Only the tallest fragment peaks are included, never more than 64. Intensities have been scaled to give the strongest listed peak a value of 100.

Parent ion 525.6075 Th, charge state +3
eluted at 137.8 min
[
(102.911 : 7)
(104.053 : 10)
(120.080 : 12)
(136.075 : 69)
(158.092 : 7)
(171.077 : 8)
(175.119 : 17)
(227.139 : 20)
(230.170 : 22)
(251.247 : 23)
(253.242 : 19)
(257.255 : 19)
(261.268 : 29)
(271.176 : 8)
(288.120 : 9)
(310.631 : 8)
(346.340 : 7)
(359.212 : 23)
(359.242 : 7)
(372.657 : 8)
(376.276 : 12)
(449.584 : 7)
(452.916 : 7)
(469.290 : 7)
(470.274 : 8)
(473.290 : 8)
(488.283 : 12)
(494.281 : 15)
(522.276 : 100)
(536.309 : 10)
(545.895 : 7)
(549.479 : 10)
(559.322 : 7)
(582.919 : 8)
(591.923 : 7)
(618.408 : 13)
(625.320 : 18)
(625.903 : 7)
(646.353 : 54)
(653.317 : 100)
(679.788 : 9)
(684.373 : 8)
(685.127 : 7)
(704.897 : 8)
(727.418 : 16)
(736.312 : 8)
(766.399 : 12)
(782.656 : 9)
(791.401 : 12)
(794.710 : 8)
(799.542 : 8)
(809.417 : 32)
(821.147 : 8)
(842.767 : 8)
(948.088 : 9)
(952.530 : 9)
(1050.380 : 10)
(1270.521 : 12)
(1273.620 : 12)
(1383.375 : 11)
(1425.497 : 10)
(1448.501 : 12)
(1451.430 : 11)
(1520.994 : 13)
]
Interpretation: (tmt)-EYMIYSAEALR
Chance of being right: 99%
Other candidates: none in contention
Molecular formula: C68[13C]4H112N15[15N]O21S; Monoisotopic mass: 1573.8013 Da; Precursor mass error: -0.4 ppm; Intensity explained: 54%; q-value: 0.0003; Taxon: Mytilus galloprovincialis; Order not shown by the fragments: A9-L10
Identified fragments:
[
(102.911 : 7) <?>
(104.053 : 10) <imm M>
(120.080 : 12) <?>
(136.075 : 69) <imm Y>
(158.092 : 7) <y1-NH3+>
(171.077 : 8) <?>
(175.119 : 17) <y1+>
(227.139 : 20) <?>
(230.170 : 22) <cleaved tag>
(251.247 : 23) <?>
(253.242 : 19) <?>
(257.255 : 19) <?>
(261.268 : 29) <?>
(271.176 : 8) <y2-NH3+>
(288.120 : 9) <int SAE>
(310.631 : 8) <?>
(346.340 : 7) <?>
(359.212 : 23) <b1+>
(359.242 : 7) <y3+>
(372.657 : 8) <?>
(376.276 : 12) <?>
(449.584 : 7) <?>
(452.916 : 7) <?>
(469.290 : 7) <?>
(470.274 : 8) <y4-H2O+>
(473.290 : 8) <?>
(488.283 : 12) <y4+>
(494.281 : 15) <a2+>
(522.276 : 100) <b2+>
(536.309 : 10) <?>
(545.895 : 7) <?>
(549.479 : 10) <?>
(559.322 : 7) <y5+>
(582.919 : 8) <?>
(591.923 : 7) <?>
(618.408 : 13) <?>
(625.320 : 18) <a3+>
(625.903 : 7) <?>
(646.353 : 54) <y6+>
(653.317 : 100) <b3+>
(679.788 : 9) <?>
(684.373 : 8) <?>
(685.127 : 7) <?>
(704.897 : 8) <?>
(727.418 : 16) <?>
(736.312 : 8) <?>
(766.399 : 12) <b4+>
(782.656 : 9) <?>
(791.401 : 12) <y7-H2O+>
(794.710 : 8) <?>
(799.542 : 8) <?>
(809.417 : 32) <y7+>
(821.147 : 8) <?>
(842.767 : 8) <?>
(948.088 : 9) <?>
(952.530 : 9) <?>
(1050.380 : 10) <?>
(1270.521 : 12) <?>
(1273.620 : 12) <?>
(1383.375 : 11) <?>
(1425.497 : 10) <?>
(1448.501 : 12) <?>
(1451.430 : 11) <?>
(1520.994 : 13) <?>
]

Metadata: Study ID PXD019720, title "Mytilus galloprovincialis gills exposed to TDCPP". The analysed material came from Mytilus galloprovincialis. Conditions of this sample: run type: fraction series; material: gills; mixed conditions: control, solvent control (acetone) and TDCPP 10 µg/L at 7 and 28 days; extract: high pH reversed-phase peptide fraction; fraction: fraction 4. Proteins were digested with trypsin. The measurements were made on LTQ Orbitrap Elite.